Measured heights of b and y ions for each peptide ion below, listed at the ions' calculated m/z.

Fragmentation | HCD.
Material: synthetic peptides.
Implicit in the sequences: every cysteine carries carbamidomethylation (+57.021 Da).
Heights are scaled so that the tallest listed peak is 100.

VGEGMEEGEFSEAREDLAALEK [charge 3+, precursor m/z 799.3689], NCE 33
147.1128[89] (y1)
157.0972[73] (b2)
276.1554[56] (y2)
286.1397[32] (b3)
343.1612[24] (b4)
389.2395[55] (y3)
460.2766[31] (y4)
531.3137[15] (y5)
558.3064[13] (y10(2+))
644.3978[18] (y6)
666.3437[17] (y12(2+))
739.8779[38] (y13(2+))
804.3992[13] (y14(2+))
832.9099[100] (y15(2+))
897.4312[70] (y16(2+))
961.9525[84] (y17(2+))
1055.9835[47] (y19(2+))
1149.0155[40] (y21(2+))

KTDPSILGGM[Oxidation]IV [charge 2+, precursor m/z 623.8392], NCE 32
118.0863[8] (y1)
230.1499[3] (b2)
231.1703[32] (y2)
345.1768[27] (b3)
378.2057[7] (y3)
378.2185[7] (b7(2+))
406.7292[20] (b8(2+))
435.2400[26] (b9(2+))
492.2487[3] (y5)
508.7577[17] (b10(2+))
529.2617[7] (b5)
565.2997[3] (b11(2+))
605.3327[13] (y6)
642.3457[49] (b6)
755.4298[43] (b7)
812.4512[7] (b8)
869.4727[94] (b9)
902.5016[5] (y9)
1016.5081[100] (b10)
1017.5285[39] (y10)
1129.5922[9] (b11)

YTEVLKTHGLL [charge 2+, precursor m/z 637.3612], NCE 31
132.1019[6] (y1)
245.1860[10] (y2)
265.1183[65] (b2)
394.1609[63] (b3)
439.2664[32] (y4)
440.7844[12] (y8(2+))
493.2293[27] (b4)
505.3057[25] (y9(2+))
515.2719[33] (b9(2+))
540.3140[40] (y5)
555.8295[45] (y10(2+))
571.8138[20] (b10(2+))
606.3134[6] (b5)
668.4090[68] (y6)
781.4930[100] (y7)
880.5615[66] (y8)
1009.6041[84] (y9)
1029.5364[8] (b9)
1110.6517[26] (y10)

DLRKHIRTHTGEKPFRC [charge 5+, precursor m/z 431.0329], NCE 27
179.0485[9] (y1)
229.1183[3] (b2)
257.1608[2] (b4(2+))
290.1390[100] (y4(2+))
325.6903[5] (b5(2+))
332.1640[17] (y8(3+))
335.1496[13] (y2)
340.8736[2] (b8(3+))
354.1865[8] (y5(2+))
377.8503[2] (y9(3+))
382.2323[2] (b6(2+))
385.2194[15] (b3)
386.5599[18] (b9(3+))
420.2424[9] (b10(3+))
439.2496[10] (b11(3+))
447.2185[37] (y7(2+))
463.5666[7] (y11(3+))
497.7424[35] (y8(2+))
501.2613[48] (y12(3+))
513.3143[28] (b4)
524.9621[25] (b13(3+))
546.9476[21] (y13(3+))
579.2708[77] (y4)
650.3733[3] (b5)
658.3695[6] (b16(3+))
658.3707[6] (b11(2+))
722.8920[28] (b12(2+))

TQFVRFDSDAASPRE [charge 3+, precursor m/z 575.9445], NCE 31
148.0604[4] (y1)
201.1108[1] (y3(2+))
230.1135[28] (b2)
244.6268[1] (y4(2+))
280.1454[1] (y5(2+))
304.1616[1] (y2)
315.6639[1] (y6(2+))
316.6794[1] (b5(2+))
377.1819[3] (b3)
401.2143[8] (y3)
447.7271[1] (b7(2+))
476.2504[1] (b4)
488.2463[14] (y4)
548.7565[3] (b9(2+))
559.2834[18] (y5)
584.2751[1] (b10(2+))
625.7916[6] (y11(2+))
630.3206[13] (y6)
632.3515[1] (b5)
663.3097[1] (b12(2+))
675.3259[17] (y12(2+))
745.3475[3] (y7)
748.8600[100] (y13(2+))
812.8893[5] (y14(2+))
832.3795[5] (y8)
894.4468[1] (b7)
947.4065[1] (y9)
981.4789[1] (b8)
1094.4749[1] (y10)
1096.5059[3] (b9)
1167.5430[1] (b10)

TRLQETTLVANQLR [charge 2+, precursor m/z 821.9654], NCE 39
175.1190[100] (y1)
258.1561[15] (b2)
288.2030[8] (y2)
371.2401[7] (b3)
415.7220[2] (b7(2+))
416.2616[5] (y3)
499.2987[3] (b4)
521.7982[2] (b9(2+))
530.3045[5] (y4)
601.3416[16] (y5)
628.3413[11] (b5)
700.4100[13] (y6)
729.3890[6] (b6)
771.4415[3] (y13(2+))
813.4941[10] (y7)
830.4366[13] (b7)
914.5418[10] (y8)
943.5208[20] (b8)
1042.5891[11] (b9)
1113.6262[6] (b10)
1144.6321[13] (y10)
1227.6692[7] (b11)
1272.6907[9] (y11)
1355.7278[3] (b12)
1385.7747[8] (y12)

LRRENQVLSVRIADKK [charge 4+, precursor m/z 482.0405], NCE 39
147.1128[37] (y1)
213.6504[5] (b3(2+))
270.1924[1] (b2)
275.2078[26] (y2)
278.1717[8] (b4(2+))
299.5069[1] (b7(3+))
335.1932[24] (b5(2+))
366.2122[1] (b9(3+))
390.2347[1] (y3)
399.2225[16] (b6(2+))
448.7567[9] (b7(2+))
451.2687[17] (b11(3+))
458.7823[2] (y8(2+))
461.2718[2] (y4)
488.9634[4] (b12(3+))
505.2987[8] (b8(2+))
512.6425[7] (b13(3+))
515.3244[3] (y9(2+))
548.8147[15] (b9(2+))
550.9848[100] (b14(3+))
555.3362[3] (b4)
564.8586[1] (y10(2+))
574.3559[1] (y5)
593.6831[26] (b15(3+))
598.3489[5] (b10(2+))
669.3791[3] (b5)
768.4601[1] (b13(2+))
825.9736[1] (b14(2+))

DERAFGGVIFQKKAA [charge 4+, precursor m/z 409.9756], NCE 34
161.0921[23] (y2)
201.0926[22] (b3(2+))
236.6112[8] (b4(2+))
245.0768[19] (b2)
289.1870[36] (y3)
302.1920[5] (y8(3+))
321.1992[4] (y9(3+))
346.7081[44] (y6(2+))
401.1779[100] (b3)
403.2502[85] (y7(2+))
412.9082[6] (y12(3+))
417.2820[45] (y4)
452.7844[18] (y8(2+))
464.9419[6] (y13(3+))
472.2150[95] (b4)
481.2951[34] (y9(2+))
507.9561[6] (y14(3+))
509.8058[80] (y10(2+))
545.3406[32] (y5)
583.3400[10] (y11(2+))
618.8586[5] (y12(2+))
619.2834[12] (b5)
692.4090[70] (y6)
733.3264[17] (b7)
805.4930[21] (y7)
832.3948[9] (b8)
904.5615[4] (y8)